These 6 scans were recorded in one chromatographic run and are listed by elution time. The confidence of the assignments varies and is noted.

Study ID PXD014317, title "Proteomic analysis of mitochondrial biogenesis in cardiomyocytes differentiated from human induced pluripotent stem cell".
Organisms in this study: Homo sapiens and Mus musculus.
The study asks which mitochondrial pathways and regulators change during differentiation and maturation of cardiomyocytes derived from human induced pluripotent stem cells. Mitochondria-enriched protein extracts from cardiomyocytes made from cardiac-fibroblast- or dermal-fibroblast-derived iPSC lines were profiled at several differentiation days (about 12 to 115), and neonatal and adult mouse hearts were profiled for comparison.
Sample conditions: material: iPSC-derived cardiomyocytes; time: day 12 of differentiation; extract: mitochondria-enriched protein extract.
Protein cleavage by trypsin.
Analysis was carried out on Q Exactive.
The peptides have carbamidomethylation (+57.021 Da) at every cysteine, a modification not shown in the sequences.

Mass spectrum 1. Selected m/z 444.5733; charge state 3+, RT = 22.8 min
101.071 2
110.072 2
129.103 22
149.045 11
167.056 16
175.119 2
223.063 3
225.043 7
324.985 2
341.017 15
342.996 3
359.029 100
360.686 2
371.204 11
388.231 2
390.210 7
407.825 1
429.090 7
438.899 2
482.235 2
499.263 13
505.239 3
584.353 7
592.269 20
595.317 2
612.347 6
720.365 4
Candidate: RVDQLKSDQSR [0.99]
Bond coverage: 7 of 10
Marked peaks: 592.27: y(5) | 499.26: b(4) | 371.20: b(3) | 584.35: a(5) | 390.21: y(3) | 612.35: b(5) | 720.37: y(6) | 505.24: y(4) | 175.12: y(1) | 360.69: y(6)^2 | 438.90: p-NH3^3 | 595.32: b(5)-NH3 | 101.07: immonium Q | 482.24: b(4)-NH3

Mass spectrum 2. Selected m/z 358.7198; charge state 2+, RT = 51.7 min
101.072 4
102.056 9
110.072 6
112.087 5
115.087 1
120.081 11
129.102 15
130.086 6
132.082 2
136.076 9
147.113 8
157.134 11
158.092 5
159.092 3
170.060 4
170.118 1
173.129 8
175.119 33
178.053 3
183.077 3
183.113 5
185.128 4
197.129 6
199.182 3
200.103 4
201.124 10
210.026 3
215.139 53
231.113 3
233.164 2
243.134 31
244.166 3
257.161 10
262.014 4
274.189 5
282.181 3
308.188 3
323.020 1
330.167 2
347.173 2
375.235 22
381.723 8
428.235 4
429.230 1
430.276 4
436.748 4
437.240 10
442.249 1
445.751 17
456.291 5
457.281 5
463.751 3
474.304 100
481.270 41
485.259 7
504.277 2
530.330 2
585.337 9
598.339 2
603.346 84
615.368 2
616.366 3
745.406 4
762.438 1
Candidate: no confident match

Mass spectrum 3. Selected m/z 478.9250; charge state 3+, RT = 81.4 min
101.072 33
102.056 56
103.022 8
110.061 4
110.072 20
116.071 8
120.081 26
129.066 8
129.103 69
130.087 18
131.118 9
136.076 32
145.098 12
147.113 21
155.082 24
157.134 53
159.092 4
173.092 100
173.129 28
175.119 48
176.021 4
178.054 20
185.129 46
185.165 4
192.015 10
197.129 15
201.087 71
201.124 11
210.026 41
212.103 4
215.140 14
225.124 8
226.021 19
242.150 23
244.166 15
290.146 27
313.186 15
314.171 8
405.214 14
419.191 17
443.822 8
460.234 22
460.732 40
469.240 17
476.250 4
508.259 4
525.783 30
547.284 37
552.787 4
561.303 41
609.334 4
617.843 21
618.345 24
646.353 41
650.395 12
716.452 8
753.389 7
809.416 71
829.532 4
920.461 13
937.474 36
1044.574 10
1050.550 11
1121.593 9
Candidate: EALASHLRSSAHR [0.90]
Bond coverage: 4 of 12
Marked peaks: 173.09: a(2) | 201.09: b(2) | 102.06: a(1) | 175.12: y(1) | 561.30: y(10)^2 | 525.78: y(9)^2 | 618.35: y(11)^2 iso1 | 617.84: y(11)^2 | 110.07: immonium H | 1050.55: y(9) | 1121.59: y(10) | 314.17: b(3) | 552.79: y(10)-NH3^2 | 609.33: y(11)-NH3^2

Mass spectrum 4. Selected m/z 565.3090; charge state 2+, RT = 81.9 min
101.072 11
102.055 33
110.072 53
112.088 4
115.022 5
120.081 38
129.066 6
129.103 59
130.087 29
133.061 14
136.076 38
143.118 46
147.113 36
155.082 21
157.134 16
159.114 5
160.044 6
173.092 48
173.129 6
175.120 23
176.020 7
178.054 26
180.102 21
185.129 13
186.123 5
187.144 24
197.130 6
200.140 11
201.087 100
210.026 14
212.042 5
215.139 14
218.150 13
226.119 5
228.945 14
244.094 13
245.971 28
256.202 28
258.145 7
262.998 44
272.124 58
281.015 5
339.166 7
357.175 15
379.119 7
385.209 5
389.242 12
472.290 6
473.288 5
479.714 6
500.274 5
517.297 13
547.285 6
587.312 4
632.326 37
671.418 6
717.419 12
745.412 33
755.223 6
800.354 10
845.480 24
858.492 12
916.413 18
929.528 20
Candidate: none found

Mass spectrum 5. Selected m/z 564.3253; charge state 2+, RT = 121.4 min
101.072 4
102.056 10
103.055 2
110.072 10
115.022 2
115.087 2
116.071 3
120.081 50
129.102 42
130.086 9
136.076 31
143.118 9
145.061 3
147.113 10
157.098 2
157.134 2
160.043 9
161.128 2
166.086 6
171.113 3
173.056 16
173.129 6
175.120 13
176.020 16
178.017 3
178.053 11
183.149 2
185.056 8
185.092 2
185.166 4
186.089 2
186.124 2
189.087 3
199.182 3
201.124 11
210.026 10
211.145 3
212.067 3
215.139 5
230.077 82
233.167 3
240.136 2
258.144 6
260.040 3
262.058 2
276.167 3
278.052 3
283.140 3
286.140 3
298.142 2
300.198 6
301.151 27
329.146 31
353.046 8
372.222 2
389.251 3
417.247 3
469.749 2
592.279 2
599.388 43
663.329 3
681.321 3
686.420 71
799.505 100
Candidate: DGGVLSPILTR [0.99]
Bond coverage: 8 of 10
Marked peaks: 799.51: y(7) | 230.08: b(3) | 686.42: y(6) | 599.39: y(5) | 129.10: internal-GV-CO | 329.15: b(4) | 301.15: a(4) | 173.06: b(2) | 175.12: y(1) | 201.12: internal-LS | 300.20: y(5)^2 | 173.13: internal-LS-CO | 215.14: internal-LT | 276.17: y(2) | 211.15: internal-PI | 389.25: y(3) | 212.07: b(3)-H2O | 145.06: a(2) | 183.15: internal-PI-CO | 157.10: internal-GV | 185.09: internal-SP | 372.22: y(3)-NH3

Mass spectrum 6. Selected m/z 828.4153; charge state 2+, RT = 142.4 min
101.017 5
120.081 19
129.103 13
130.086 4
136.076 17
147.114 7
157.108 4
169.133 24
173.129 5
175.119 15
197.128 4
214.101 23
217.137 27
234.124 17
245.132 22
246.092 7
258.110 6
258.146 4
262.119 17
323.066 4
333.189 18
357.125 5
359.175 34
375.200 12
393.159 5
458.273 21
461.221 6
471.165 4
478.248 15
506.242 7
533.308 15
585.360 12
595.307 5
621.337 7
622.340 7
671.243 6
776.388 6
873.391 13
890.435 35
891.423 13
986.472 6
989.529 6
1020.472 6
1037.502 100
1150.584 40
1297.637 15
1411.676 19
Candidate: not identified